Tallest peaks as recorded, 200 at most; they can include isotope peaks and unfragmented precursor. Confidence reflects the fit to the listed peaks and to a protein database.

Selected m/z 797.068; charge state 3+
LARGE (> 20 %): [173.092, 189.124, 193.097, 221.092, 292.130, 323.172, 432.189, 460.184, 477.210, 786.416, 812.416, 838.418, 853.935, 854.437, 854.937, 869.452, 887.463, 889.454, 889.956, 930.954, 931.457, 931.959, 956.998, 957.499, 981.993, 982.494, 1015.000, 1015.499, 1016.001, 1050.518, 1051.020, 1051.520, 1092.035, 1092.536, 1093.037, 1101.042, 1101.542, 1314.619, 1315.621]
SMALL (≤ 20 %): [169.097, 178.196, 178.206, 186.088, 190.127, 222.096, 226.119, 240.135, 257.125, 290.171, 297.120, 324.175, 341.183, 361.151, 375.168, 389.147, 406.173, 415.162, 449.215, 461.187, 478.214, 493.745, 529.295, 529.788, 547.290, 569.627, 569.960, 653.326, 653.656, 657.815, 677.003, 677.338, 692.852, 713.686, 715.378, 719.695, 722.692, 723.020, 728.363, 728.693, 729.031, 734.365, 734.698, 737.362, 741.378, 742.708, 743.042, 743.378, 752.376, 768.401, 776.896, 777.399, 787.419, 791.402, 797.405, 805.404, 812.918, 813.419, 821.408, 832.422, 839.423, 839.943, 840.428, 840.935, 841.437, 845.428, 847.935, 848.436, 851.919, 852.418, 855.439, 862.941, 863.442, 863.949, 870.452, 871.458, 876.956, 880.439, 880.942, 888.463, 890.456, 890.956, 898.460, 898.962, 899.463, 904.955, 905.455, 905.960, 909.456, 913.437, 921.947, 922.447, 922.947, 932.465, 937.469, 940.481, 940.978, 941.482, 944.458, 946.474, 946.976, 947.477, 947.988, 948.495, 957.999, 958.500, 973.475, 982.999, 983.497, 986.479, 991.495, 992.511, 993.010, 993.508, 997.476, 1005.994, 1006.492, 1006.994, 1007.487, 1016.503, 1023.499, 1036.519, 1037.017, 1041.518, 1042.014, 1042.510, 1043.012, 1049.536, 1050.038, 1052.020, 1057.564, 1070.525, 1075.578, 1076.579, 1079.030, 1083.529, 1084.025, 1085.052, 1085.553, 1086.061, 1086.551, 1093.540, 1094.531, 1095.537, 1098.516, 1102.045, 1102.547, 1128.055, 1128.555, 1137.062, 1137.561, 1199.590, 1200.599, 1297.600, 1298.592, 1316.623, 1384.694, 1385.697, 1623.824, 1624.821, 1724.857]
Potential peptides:
1. GYANAPGQRAVNDPKYGTPAATAV 99%
From protein: Uncharacterized protein (LOC112281375, A9SPV7)
Residues: 151-174
Taxon: Physcomitrium patens
Neutral mass: 2388.182 Da
Stretches of unproven order: G1-Y2, P6-A10, P14-Y16, G17-T18, P19-A20, A23-V24
Annotated peaks: 169.097 (internal AP), 173.092 (internal AT), 186.088 (internal AN), 189.124 (y2), 190.127 (y2 isotope), 193.097 (a2), 221.092 (b2), 222.096 (b2 isotope), 226.119 (internal APG), 240.135 (internal PAA), 257.125 (internal ANA), 290.171 (y3), 292.130 (b3), 341.183 (internal DPK), 389.147 (b4-NH3), 406.173 (b4), 449.215 (a5), 460.184 (b5-NH3), 461.187 (b5-NH3 isotope), 477.210 (b5), 478.214 (b5 isotope), 493.745 (b10++), 529.295 (y6), 547.290 (internal PKYGT), 657.815 (b13++), 832.422 (y9-H2O), 851.919 (b16++), 852.418 (b16++ isotope), 921.947 (b18-H2O++), 922.447 (b18-H2O++ isotope), 922.947 (b18-H2O++ 2nd isotope), 930.954 (b18++), 931.457 (b18++ isotope), 931.959 (b18++ 2nd isotope), 932.465 (b18++ 3rd isotope), 956.998 (y19++), 957.499 (y19++ isotope), 957.999 (y19++ 2nd isotope), 958.500 (y19++ 3rd isotope), 986.479 (b10), 992.511 (y20++), 993.010 (y20++ isotope), 993.508 (y20++ 2nd isotope), 1005.994 (b20-H2O++), 1006.492 (b20-NH3++), 1006.994 (b20-NH3++ isotope), 1007.487 (b20-NH3++ 2nd isotope), 1015.000 (b20++), 1015.499 (b20++ isotope), 1016.001 (b20++ 2nd isotope), 1016.503 (b20++ 3rd isotope), 1041.518 (b21-H2O++), 1042.014 (b21-H2O++ isotope), 1042.510 (b21-H2O++ 2nd isotope), 1043.012 (b21-H2O++ 3rd isotope), 1049.536 (y21++), 1050.038 (y21++ isotope), 1050.518 (b21++), 1051.020 (b21++ isotope), 1051.520 (b21++ 2nd isotope), 1052.020 (b21++ 3rd isotope), 1057.564 (y11-H2O), 1075.578 (y11), 1076.579 (y11 isotope), 1085.052 (y22++), 1085.553 (b11), 1086.551 (b11 isotope), 1092.035 (b22-H2O++), 1092.536 (b22-H2O++ isotope), 1093.037 (b22-H2O++ 2nd isotope), 1093.540 (b22-H2O++ 3rd isotope), 1101.042 (b22++), 1101.542 (b22++ isotope), 1102.045 (b22++ 2nd isotope), 1102.547 (b22++ 3rd isotope), 1128.055 (b23-NH3++), 1128.555 (b23-NH3++ isotope), 1199.590 (b12), 1200.599 (b12 isotope), 1297.600 (b13-NH3), 1314.619 (b13), 1315.621 (b13 isotope), 1316.623 (b13 2nd isotope)

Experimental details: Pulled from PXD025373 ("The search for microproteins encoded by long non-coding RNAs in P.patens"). The origin of the sample is Physcomitrium patens. The peptides were analyzed without enzymatic digestion. Instrument used: Q Exactive HF. Fragmentation used: HCD.